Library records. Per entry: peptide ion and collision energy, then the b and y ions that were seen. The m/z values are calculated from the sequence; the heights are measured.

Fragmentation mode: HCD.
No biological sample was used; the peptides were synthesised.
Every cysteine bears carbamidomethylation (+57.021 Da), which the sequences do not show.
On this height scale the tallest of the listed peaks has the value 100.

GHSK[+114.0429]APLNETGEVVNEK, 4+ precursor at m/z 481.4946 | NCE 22
[875.4469,2] y(8)
[805.4315,3] b(7)
[774.3992,14] y(7)
[717.8522,25] b(13)^2
[717.3777,7] y(6)
[668.3180,87] b(12)^2
[664.8383,8] y(12)^2
[603.7968,35] b(11)^2
[595.2947,25] b(5)
[588.3351,52] y(5)
[575.2860,20] b(10)^2
[524.7621,18] b(9)^2
[524.2576,1] b(4)
[489.2667,100] y(4)
[460.2408,6] b(8)^2
[445.8811,4] b(12)^3
[438.2271,3] y(8)^2
[403.2194,6] b(7)^2
[390.1983,38] y(3)
[387.7032,1] y(7)^2
[383.8597,2] b(10)^3
[346.6774,2] b(6)^2
[307.1630,1] b(8)^3
[298.1510,10] b(5)^2
[294.6712,21] y(5)^2
[276.1554,6] y(2)
[245.1370,9] y(4)^2
[195.0876,5] b(2)
[147.1128,5] y(1)

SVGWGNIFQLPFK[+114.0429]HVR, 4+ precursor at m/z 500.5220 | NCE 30
[1285.7164,4] y(9)
[1138.6479,8] y(8)
[1010.5894,19] y(7)
[897.5054,100] y(6)
[800.4526,8] y(5)
[785.4361,54] y(12)^2
[756.9254,10] y(11)^2
[714.3569,14] b(7)
[699.9039,12] y(10)^2
[653.3842,9] y(4)
[643.3618,60] y(9)^2
[601.2729,11] b(6)
[569.8276,14] y(8)^2
[505.7983,33] y(7)^2
[449.2563,92] y(6)^2
[430.2085,4] b(4)
[429.2437,4] y(9)^3
[411.2463,15] y(3)
[400.7299,4] y(5)^2
[337.5347,2] y(7)^3
[327.1957,2] y(4)^2
[274.1874,6] y(2)
[187.1077,30] b(2)
[175.1190,10] y(1)

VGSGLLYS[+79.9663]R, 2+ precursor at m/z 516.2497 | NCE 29
[932.4237,100] y(8)
[875.4023,49] y(7)
[788.3702,41] y(6)
[731.3488,14] y(5)
[690.3821,93] b(7)
[618.2647,68] y(4)
[527.3188,8] b(6)
[505.1806,18] y(3)
[466.7155,70] y(8)^2
[438.2048,5] y(7)^2
[414.2347,26] b(5)
[342.1173,14] y(2)
[301.1506,18] b(4)
[244.1292,31] b(3)
[175.1190,27] y(1)
[157.0972,89] b(2)

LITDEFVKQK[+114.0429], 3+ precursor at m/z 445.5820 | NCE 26
[1108.5634,4] y(8)
[1007.5156,13] y(7)
[892.4887,34] y(6)
[818.4294,1] b(7)
[763.4461,55] y(5)
[719.3610,4] b(6)
[616.3777,77] y(4)
[572.2926,7] b(5)
[554.7853,85] y(8)^2
[517.3093,100] y(3)
[504.2614,13] y(7)^2
[446.7480,9] y(6)^2
[443.2500,3] b(4)
[389.2143,23] y(2)
[382.2267,8] y(5)^2
[328.2231,4] b(3)
[308.6925,2] y(4)^2
[261.1557,28] y(1)
[259.1583,2] y(3)^2
[227.1754,82] b(2)

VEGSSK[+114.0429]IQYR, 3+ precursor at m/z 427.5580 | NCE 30
[995.5269,4] y(7)
[908.4948,12] y(6)
[821.4628,14] y(5)
[591.2991,6] y(9)^2
[579.3250,97] y(4)
[553.7775,13] b(9)^2
[526.7778,9] y(8)^2
[498.2671,18] y(7)^2
[472.2458,3] b(8)^2
[466.2408,100] y(3)
[454.7511,14] y(6)^2
[411.2350,8] y(5)^2
[373.1718,3] b(4)
[338.1823,50] y(2)
[290.1661,2] y(4)^2
[286.1397,3] b(3)
[229.1183,33] b(2)
[175.1190,32] y(1)

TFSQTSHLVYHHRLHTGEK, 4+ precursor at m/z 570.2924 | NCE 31
[907.9741,19] y(15)^2
[857.4503,9] y(14)^2
[813.9342,9] y(13)^2
[745.4048,14] y(12)^2
[726.3715,19] y(18)^3
[688.8627,9] y(11)^2
[677.3487,100] y(17)^3
[648.3380,5] y(16)^3
[639.3286,6] y(10)^2
[605.6518,9] y(15)^3
[571.9692,2] y(14)^3
[571.2834,6] y(5)
[557.7969,4] y(9)^2
[542.9586,2] y(13)^3
[497.2723,3] y(12)^3
[489.2674,5] y(8)^2
[434.2245,5] y(4)
[333.1768,1] y(3)
[249.1234,15] b(2)
[147.1128,6] y(1)

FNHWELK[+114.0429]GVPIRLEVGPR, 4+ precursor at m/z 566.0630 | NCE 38
[1036.6262,1] y(9)
[932.0336,4] y(15)^2
[838.9940,6] y(14)^2
[827.3835,9] b(6)
[774.4727,5] y(13)^2
[717.9306,15] y(12)^2
[714.2994,15] b(5)
[670.3882,5] y(6)
[667.3778,2] y(16)^3
[596.8617,100] y(11)^2
[585.2568,7] b(4)
[568.3510,9] y(10)^2
[557.3042,2] y(5)
[518.8167,93] y(9)^2
[470.2903,5] y(8)^2
[428.2616,11] y(4)
[413.7483,3] y(7)^2
[399.1775,18] b(3)
[346.2136,4] y(9)^3
[329.1932,3] y(3)
[272.1717,2] y(2)
[175.1190,4] y(1)

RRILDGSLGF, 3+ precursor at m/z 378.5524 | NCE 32
[484.7854,20] b(9)^2
[456.2747,10] b(8)^2
[399.7327,34] b(7)^2
[356.2166,16] b(6)^2
[327.7059,100] b(5)^2
[270.1924,9] b(4)^2
[223.1077,17] y(2)
[166.0863,66] y(1)

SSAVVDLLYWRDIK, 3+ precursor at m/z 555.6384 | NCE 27
[1320.7311,1] y(10)
[1221.6626,3] y(9)
[1106.6357,2] y(8)
[993.5516,6] y(7)
[880.4676,12] y(6)
[789.4379,15] y(13)^2
[745.9219,100] y(12)^2
[717.4042,7] y(5)
[710.4034,59] y(11)^2
[660.8691,80] y(10)^2
[611.3350,21] y(9)^2
[553.8215,13] y(8)^2
[531.3250,3] y(4)
[497.2794,2] y(7)^2
[444.2453,2] b(5)
[440.7374,2] y(6)^2
[345.1768,8] b(4)
[260.1969,24] y(2)
[246.1084,13] b(3)
[175.0713,24] b(2)
[147.1128,6] y(1)